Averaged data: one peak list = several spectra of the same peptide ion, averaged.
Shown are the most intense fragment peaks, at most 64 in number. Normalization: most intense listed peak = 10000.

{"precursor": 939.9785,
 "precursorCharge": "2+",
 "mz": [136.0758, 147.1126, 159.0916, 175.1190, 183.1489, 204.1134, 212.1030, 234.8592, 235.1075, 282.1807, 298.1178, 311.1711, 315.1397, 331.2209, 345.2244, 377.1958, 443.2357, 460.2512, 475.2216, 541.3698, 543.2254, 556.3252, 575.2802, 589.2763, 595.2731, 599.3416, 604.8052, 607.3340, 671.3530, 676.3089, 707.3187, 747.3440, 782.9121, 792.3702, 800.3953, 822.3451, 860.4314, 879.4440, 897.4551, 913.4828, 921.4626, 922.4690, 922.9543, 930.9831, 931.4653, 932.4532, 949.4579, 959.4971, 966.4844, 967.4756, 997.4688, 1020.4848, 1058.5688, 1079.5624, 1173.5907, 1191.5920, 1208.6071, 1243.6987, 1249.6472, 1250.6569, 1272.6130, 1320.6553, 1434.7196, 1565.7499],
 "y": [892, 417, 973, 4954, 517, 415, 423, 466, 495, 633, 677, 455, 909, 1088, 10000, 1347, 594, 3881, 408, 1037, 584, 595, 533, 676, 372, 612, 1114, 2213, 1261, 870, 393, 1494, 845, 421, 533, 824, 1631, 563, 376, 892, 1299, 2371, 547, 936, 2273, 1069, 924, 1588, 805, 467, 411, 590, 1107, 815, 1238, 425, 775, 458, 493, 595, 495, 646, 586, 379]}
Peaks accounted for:
m/z 175.1190: y1
m/z 331.2209: y2
m/z 607.3340: y4
m/z 966.4844: y7
m/z 1079.5624: y8
m/z 1208.6071: y9
m/z 604.8052: y9++
m/z 782.9121: y12++
m/z 315.1397: b2
m/z 443.2357: b3
m/z 556.3252: b4
m/z 671.3530: b5
m/z 800.3953: b6
m/z 913.4828: b7
m/z 1272.6130: b10
m/z 949.4579: y7-NH3
m/z 475.2216: y7-NH3++
m/z 1191.5920: y9-NH3
m/z 298.1178: b2-NH3
m/z 930.9831: precursor-H2O++
m/z 931.4653: precursor-NH3++
m/z 792.3702: internal PFDFER
m/z 159.0916: Imm-W
m/z 967.4756: y7 isotope
Match: WQKIDEIPFDFERR - 0.99
Modifications: none | Matched intensity: 37% | Taxon: Escherichia coli | Residues the ladder does not order: W1-Q2, P8-D10, F11-E12

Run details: Sample: Escherichia coli. Tandem mass spectra were obtained by HCD.